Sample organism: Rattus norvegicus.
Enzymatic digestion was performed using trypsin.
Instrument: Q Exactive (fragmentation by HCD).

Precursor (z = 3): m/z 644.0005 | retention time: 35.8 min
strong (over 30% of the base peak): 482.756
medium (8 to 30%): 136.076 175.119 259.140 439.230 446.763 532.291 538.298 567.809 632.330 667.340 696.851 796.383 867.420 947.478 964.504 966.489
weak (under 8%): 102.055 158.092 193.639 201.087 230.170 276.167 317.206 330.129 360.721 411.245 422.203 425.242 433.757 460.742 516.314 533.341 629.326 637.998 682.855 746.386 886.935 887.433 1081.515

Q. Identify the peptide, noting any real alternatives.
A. (+229.16)-RFQSTDVAEEVYTR
Posterior probability: 99%
Other contenders: none found

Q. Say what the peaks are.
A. 175.119 y(1), 276.167 y(2), 439.230 y(3), 538.298 y(4), 667.340 y(5), 796.383 y(6), 867.420 y(7), 966.489 y(8), 1081.515 y(9), 193.639 b(1)²⁺, 533.341 b(2), 425.242 b(5)²⁺, 964.504 b(6), 482.756 b(6)²⁺, 532.291 b(7)²⁺, 567.809 b(8)²⁺, 632.330 b(9)²⁺, 696.851 b(10)²⁺, 746.386 b(11)²⁺, 158.092 y(1)-NH3, 259.140 y(2)-NH3, 422.203 y(3)-NH3, 516.314 b(2)-NH3, 947.478 b(6)-NH3, 637.998 parent-H2O³⁺, 201.087 int AE, 330.129 int AEE, 102.055 imm(E), 136.076 imm(Y), 230.170 tag ion

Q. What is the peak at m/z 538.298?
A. Peak m/z 538.298 -> y(4): the last 4 residues (VYTR), charge 1+.

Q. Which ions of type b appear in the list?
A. b1, b2, b5, b6, b7, b8, b9, b10 and b11.

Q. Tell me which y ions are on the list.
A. y1, y2, y3, y4, y5, y6, y7, y8 and y9.